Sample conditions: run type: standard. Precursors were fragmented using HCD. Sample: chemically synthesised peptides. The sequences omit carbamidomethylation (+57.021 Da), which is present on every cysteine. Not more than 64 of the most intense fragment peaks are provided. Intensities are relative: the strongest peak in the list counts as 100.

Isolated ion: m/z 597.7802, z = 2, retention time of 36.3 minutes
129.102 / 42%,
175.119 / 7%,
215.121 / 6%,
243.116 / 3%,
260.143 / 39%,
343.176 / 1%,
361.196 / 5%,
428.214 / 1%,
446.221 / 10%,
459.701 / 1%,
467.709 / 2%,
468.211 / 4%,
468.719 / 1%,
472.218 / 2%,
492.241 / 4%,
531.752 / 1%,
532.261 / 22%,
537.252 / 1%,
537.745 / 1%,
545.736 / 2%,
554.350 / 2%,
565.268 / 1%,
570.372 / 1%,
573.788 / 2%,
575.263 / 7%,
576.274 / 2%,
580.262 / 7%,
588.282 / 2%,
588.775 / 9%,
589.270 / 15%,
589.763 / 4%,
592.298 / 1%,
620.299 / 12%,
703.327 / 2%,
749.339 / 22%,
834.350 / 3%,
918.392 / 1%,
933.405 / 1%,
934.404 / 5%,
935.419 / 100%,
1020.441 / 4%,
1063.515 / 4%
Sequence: MKWEQMWR
Match probability: 99%
Next best: nothing close
Mods: none | Formula: C54H79N15O12S2 | Monoisotopic mass: 1193.5474 Da | Matched intensity: 75%
Fragment ions:
129.102 / 42% = unassigned,
175.119 / 7% = y(1),
215.121 / 6% = unassigned,
243.116 / 3% = b(2)-NH3,
260.143 / 39% = b(2),
343.176 / 1% = unassigned,
361.196 / 5% = y(2),
428.214 / 1% = b(3)-H2O,
446.221 / 10% = b(3),
459.701 / 1% = y(6)-NH3(2+),
467.709 / 2% = unassigned,
468.211 / 4% = y(6)(2+),
468.719 / 1% = unassigned,
472.218 / 2% = unassigned,
492.241 / 4% = y(3),
531.752 / 1% = unassigned,
532.261 / 22% = y(7)(2+),
537.252 / 1% = unassigned,
537.745 / 1% = unassigned,
545.736 / 2% = unassigned,
554.350 / 2% = unassigned,
565.268 / 1% = unassigned,
570.372 / 1% = unassigned,
573.788 / 2% = unassigned,
575.263 / 7% = b(4),
576.274 / 2% = unassigned,
580.262 / 7% = unassigned,
588.282 / 2% = unassigned,
588.775 / 9% = p-H2O(2+),
589.270 / 15% = p-NH3(2+),
589.763 / 4% = unassigned,
592.298 / 1% = unassigned,
620.299 / 12% = y(4),
703.327 / 2% = b(5),
749.339 / 22% = y(5),
834.350 / 3% = unassigned,
918.392 / 1% = y(6)-NH3,
933.405 / 1% = unassigned,
934.404 / 5% = unassigned,
935.419 / 100% = y(6),
1020.441 / 4% = b(7),
1063.515 / 4% = y(7)